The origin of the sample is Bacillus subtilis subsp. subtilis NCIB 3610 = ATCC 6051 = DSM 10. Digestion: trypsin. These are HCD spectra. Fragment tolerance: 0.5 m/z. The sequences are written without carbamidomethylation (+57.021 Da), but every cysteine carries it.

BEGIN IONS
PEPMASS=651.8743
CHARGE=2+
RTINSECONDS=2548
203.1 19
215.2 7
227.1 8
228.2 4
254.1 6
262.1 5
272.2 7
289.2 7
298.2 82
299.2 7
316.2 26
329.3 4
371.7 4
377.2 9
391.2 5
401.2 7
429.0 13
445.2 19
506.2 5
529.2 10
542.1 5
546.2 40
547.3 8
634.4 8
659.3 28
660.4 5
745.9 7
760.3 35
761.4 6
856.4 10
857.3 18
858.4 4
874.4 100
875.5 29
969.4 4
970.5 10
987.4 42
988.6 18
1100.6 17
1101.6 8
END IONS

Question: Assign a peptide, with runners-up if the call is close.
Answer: TTLINTLTGVNR, confident, 99%

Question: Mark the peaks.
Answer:
- y2, 289.2
- y4, 445.2
- y5, 546.2
- y6, 659.3
- y7, 760.3
- y8, 874.4
- y9, 987.4
- y10, 1100.6
- b2, 203.1
- b3, 316.2
- b8, 858.4
- y5-NH3, 529.2
- y7-H2O^2, 371.7
- y8-H2O, 856.4
- y8-NH3, 857.3
- y9-H2O, 969.4
- y9-NH3, 970.5
- b3-H2O, 298.2
- a4, 401.2
- y5 M+1, 547.3
- y6 M+1, 660.4
- y7 M+1, 761.4
- y8 M+1, 875.5
- y9 M+1, 988.6
- y10 M+1, 1101.6

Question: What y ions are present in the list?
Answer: y2, y4, y5, y6, y7, y8, y9 and y10.

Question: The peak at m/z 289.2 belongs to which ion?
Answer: m/z 289.2 is identified as y2, representing the last 2 residues (NR), charge 1+.